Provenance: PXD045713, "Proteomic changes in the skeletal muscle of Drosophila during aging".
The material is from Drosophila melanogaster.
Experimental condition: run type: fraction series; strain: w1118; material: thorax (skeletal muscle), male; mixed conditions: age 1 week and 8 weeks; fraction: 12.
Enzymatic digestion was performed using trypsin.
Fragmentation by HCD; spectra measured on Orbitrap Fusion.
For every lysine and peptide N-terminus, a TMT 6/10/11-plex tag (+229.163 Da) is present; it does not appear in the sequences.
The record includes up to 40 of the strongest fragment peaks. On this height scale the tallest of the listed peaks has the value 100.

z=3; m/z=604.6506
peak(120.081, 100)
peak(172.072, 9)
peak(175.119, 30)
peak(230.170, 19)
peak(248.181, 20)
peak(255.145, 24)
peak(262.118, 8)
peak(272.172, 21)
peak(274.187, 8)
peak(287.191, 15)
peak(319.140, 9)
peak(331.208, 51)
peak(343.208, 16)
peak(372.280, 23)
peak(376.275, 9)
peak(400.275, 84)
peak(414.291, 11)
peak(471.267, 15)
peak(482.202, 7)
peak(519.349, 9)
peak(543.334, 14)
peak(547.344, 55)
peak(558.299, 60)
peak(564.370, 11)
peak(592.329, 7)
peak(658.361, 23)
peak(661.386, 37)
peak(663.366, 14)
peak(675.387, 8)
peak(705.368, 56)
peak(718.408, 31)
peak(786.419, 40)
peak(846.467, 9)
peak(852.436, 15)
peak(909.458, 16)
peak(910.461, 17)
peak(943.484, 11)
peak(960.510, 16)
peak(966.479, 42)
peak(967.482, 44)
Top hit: GIFNGQGGFFSQAPR
Match confidence: 99%
Chemical formula: C80[13C]4H123N22[15N]O22 | Error: -1.0 ppm | Matched intensity: 78% | Bonds covered: 14 of 14 | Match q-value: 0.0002 | Observed mass: 1810.930 Da
Matched peaks: y1 175.119, y2 272.172, y3 343.208, y4 471.267, y5 558.299, y6 705.368, y7 852.436, y8 909.458, y9 966.479, b1 287.191, b2 400.275, b3 547.344, b4 661.386, b5 718.408, b6 846.467, b8 960.510, y2-NH3 255.145, b8-NH3 943.484, a2 372.280, a3 519.349, int(NG) 172.072, int(FN) 262.118, int(FNG) 319.140, imm. F 120.081, cleaved tag 230.170, y8 M+1 910.461, y9 M+1 967.482